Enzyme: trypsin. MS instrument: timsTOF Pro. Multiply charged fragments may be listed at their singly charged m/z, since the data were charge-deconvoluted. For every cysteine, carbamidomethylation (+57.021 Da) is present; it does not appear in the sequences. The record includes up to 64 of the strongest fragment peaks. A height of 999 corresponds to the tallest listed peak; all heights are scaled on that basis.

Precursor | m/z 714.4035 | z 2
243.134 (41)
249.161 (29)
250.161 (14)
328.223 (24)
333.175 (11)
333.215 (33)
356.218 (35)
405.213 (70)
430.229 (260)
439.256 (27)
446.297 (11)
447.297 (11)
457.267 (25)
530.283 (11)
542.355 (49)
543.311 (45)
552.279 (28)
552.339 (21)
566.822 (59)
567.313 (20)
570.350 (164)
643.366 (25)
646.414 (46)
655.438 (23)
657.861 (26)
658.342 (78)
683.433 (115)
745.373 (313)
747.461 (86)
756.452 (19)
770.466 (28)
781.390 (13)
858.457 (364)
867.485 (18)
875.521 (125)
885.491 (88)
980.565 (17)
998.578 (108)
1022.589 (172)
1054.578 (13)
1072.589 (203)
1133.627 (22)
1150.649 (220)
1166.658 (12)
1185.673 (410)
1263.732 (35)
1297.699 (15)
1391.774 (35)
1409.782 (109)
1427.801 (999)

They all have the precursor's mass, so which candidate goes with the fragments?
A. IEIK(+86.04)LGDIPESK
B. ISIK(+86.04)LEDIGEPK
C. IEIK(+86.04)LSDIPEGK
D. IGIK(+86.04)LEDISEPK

Candidate C: IEIK(+86.04)LSDIPEGK.

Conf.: highly likely, 90%
Interpreted peaks:
243.134 b2+
328.223 a3+
333.175 y3+
356.218 b3+
430.229 y4+
439.256 int(EIK(+86.04)-H2O)
457.267 int(EIK(+86.04))
530.283 int(K(+86.04)LSD)
542.355 a4+
543.311 y5+
552.339 b4-H2O+
570.350 b4+
655.438 a5+
657.861 y11++
658.342 y6+
683.433 b5+
745.373 y7+
770.466 b6+
858.457 y8+
867.485 b7-H2O+
885.491 b7+
980.565 b8-H2O+
998.578 b8+
1054.578 y9-H2O+
1072.589 y9+
1185.673 y10+
1297.699 y11-NH3+
1427.801 precursor+